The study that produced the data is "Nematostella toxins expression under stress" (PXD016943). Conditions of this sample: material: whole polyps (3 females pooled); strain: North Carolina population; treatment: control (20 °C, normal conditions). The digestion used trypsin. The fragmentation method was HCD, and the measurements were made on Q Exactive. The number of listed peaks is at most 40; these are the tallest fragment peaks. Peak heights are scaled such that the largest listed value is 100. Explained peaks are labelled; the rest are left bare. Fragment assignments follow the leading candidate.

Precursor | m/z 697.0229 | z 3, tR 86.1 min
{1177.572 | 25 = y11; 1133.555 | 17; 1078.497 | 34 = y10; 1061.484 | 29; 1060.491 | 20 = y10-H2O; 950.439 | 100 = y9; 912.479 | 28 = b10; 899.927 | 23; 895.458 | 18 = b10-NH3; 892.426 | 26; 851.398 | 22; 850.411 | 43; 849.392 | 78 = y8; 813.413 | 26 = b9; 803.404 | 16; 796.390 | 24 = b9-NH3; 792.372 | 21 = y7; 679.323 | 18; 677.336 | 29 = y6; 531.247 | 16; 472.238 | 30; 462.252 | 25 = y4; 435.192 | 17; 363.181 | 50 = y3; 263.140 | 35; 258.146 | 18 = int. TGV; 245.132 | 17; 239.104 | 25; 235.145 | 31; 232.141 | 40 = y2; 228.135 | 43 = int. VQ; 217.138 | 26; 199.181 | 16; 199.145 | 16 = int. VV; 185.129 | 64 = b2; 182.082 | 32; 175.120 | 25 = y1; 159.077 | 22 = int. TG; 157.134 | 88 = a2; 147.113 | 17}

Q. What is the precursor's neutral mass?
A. The neutral mass is 2088.047 Da, from (m/z − 1.00728) × 3.

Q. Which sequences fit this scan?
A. ALEGNATGVVVQTGDNTVMGR
Conf.: 99%

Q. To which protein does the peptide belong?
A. Sodium/potassium-transporting ATPase subunit alpha (NEMVEDRAFT_v1g186331, A7S6M1), residues 277 to 297.

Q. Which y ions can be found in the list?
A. y1, y2, y3, y4, y6, y7, y8, y9, y10 and y11.

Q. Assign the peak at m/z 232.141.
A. The identity of the m/z 232.141 peak is y2: the last 2 residues (GR), charge 1+.

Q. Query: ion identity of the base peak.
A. You are looking at y9 at m/z 950.439, which corresponds to the last 9 residues (TGDNTVMGR), charge 1+.